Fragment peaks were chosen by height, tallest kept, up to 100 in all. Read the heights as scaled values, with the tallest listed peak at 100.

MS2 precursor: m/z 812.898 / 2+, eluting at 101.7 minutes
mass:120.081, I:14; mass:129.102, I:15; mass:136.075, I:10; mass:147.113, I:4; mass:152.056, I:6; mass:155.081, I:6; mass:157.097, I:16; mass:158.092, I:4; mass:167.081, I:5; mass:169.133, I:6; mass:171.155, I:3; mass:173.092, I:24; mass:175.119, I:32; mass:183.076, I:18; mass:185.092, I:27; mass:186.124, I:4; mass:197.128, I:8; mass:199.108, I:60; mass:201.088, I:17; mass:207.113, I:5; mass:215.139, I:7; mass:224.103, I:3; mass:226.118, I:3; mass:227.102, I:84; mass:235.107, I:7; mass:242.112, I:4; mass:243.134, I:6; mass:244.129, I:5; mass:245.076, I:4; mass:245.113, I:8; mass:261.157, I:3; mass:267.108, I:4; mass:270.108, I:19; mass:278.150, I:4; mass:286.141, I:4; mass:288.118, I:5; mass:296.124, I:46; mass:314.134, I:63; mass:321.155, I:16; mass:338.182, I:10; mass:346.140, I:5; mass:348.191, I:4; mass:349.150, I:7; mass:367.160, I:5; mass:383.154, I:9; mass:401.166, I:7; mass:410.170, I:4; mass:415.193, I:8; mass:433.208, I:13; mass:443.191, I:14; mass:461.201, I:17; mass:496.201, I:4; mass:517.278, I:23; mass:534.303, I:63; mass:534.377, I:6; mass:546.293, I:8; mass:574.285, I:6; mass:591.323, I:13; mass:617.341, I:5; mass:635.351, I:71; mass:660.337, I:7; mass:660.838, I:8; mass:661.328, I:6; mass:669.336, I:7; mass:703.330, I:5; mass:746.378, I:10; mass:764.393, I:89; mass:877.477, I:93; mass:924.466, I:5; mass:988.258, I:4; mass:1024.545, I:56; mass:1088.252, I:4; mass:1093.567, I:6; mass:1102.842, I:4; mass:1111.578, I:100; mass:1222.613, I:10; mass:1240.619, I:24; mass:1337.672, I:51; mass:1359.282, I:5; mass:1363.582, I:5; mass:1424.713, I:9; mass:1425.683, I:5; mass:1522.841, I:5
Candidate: EASPESFLETPVYR
Confidence: confident
Other contenders: n/a
Modified residues: none
Calculated monoisotopic mass: 1623.7781 Da
Protein match: Laccase abr2 (abr2, E9RBR0)
Order taken from the database: E1-A2, P11-V12
Fragment annotation: y1 +R 175.119, y2 +Y 338.182, y4 +PV 534.303, y5 +T 635.351, y6 +E 764.393, y7 +L 877.477, y8 +F 1024.545, y9 +S 1111.578, y10 +E 1240.619, y11 +P 1337.672, y11++ 669.336, y12 +S 1424.713, b2 +EA 201.088, b3 +S 288.118, y1-NH3 158.092, y2-NH3 321.155, y4-NH3 517.278, y5-H2O 617.341, y6-H2O 746.378, y9-H2O 1093.567, y10-H2O 1222.613, y11-H2O++ 660.337, b2-H2O 183.076, b3-H2O 270.108, b4-H2O 367.160, b5-H2O 496.201, a2 173.092, internal-SP-CO 157.097, internal-SP-H2O 167.081, internal-PV-CO 169.133, internal-SP 185.092, internal-PV 197.128, internal-TP 199.108, internal-SF-CO 207.113, internal-LE-CO 215.139, internal-PE 227.102, internal-SF 235.107, internal-LE 243.134, internal-FL 261.157, internal-SPE-H2O 296.124, internal-SPE 314.134, internal-SFL 348.191, internal-SPES 401.166, internal-PESF 461.201, internal-PESFL 574.285, internal-PESFLE 703.330, Imm-F 120.081, Imm-Y 136.075, y11-H2O++ iso1 660.838

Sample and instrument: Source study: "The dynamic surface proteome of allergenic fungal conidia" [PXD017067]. Sample conditions: strain: CEA10; material: resting conidia. Digestion: trypsin. Instrument | Q Exactive.